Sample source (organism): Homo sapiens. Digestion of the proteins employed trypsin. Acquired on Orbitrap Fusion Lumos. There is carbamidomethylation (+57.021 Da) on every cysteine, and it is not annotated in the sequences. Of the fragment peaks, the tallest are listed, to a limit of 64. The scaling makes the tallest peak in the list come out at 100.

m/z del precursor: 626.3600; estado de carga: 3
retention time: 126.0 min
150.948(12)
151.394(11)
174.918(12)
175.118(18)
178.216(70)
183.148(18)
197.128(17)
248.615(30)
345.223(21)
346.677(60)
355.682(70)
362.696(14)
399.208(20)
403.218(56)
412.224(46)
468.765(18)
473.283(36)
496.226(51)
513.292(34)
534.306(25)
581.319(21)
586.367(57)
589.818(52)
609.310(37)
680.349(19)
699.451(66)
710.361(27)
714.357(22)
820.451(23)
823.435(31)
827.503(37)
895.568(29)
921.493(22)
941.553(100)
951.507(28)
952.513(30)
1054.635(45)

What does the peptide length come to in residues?
Its length is 16 residues.

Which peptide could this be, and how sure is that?
1. RDSHLTLLNQLLQGLR, 99%

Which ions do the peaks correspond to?
| m/z | ion |
|---|---|
| 175.118 | y1 |
| 248.615 | b4(2+) |
| 345.223 | y3 |
| 346.677 | b6-H2O(2+) |
| 355.682 | b6(2+) |
| 403.218 | b7-H2O(2+) |
| 412.224 | b7(2+) |
| 468.765 | b8(2+) |
| 473.283 | y4 |
| 496.226 | b4 |
| 586.367 | y5 |
| 589.818 | b10(2+) |
| 609.310 | b5 |
| 699.451 | y6 |
| 710.361 | b6 |
| 823.435 | b7 |
| 827.503 | y7 |
| 941.553 | y8 |
| 1054.635 | y9 |

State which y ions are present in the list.
y1, y3, y4, y5, y6, y7, y8 and y9.